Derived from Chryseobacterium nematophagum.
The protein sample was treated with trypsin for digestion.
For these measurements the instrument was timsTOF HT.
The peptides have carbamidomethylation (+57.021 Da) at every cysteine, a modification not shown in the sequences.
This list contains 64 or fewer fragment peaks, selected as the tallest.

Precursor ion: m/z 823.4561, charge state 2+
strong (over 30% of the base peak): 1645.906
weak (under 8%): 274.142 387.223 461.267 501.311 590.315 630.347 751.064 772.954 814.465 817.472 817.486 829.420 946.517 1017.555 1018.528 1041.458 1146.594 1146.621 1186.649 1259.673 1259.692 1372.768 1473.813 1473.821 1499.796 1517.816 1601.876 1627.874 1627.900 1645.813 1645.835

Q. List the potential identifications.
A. TATIIEAEKVEKADK
Conf.: confident

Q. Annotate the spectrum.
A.
m/z 461.267: y4
m/z 590.315: y5
m/z 817.472: y7
m/z 946.517: y8
m/z 1017.555: y9
m/z 1146.594: y10
m/z 1259.692: y11
m/z 630.347: y11++
m/z 1372.768: y12
m/z 1473.813: y13
m/z 274.142: b3
m/z 387.223: b4
m/z 829.420: b8
m/z 1499.796: b14
m/z 1645.906: precursor

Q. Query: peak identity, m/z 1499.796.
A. m/z 1499.796 is due to b14, that is, the first 14 residues (TATIIEAEKVEKAD), charge 1+.

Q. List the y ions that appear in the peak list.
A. y4, y5, y7, y8, y9, y10, y11, y12 and y13.

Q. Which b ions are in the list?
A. b3, b4, b8 and b14.

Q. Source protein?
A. Methionine--tRNA ligase (metG, A0A3M7LAG3), residues 584 to 598.